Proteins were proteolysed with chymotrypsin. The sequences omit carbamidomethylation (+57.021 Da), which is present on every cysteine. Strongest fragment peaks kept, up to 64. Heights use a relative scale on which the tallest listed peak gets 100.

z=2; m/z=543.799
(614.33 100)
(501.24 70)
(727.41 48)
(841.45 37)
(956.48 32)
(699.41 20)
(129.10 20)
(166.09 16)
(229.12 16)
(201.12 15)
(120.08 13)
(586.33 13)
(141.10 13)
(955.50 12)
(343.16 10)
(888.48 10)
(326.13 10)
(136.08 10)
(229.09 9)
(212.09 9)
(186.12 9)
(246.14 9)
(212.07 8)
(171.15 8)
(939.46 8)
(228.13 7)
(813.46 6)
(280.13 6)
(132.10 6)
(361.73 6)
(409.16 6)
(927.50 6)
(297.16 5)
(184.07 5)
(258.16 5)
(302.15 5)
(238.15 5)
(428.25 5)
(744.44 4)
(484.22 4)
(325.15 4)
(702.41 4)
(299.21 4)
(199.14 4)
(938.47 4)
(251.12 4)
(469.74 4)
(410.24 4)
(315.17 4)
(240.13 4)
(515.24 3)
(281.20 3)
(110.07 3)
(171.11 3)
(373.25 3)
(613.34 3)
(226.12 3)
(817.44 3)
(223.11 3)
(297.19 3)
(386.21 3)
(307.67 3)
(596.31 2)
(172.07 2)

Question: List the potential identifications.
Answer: TRQDLINNL [near certain]

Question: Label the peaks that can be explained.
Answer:
y1	132.10
y2-H2O	228.13
int NN	229.09
y2-NH3	229.12
y2	246.14
b4++	251.12
b2	258.16
b5++	307.67
y3-NH3	343.16
b3	386.21
b8-NH3++	469.74
b4-NH3	484.22
b4	501.24
a5	586.33
b5-H2O	596.31
b5	614.33
a6	699.41
b6	727.41
a7	813.46
b7	841.45
a8	927.50
b8-NH3	938.47
b8	955.50

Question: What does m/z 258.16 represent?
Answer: At m/z 258.16 the ion is b2, which denotes the first 2 residues (TR), charge 1+.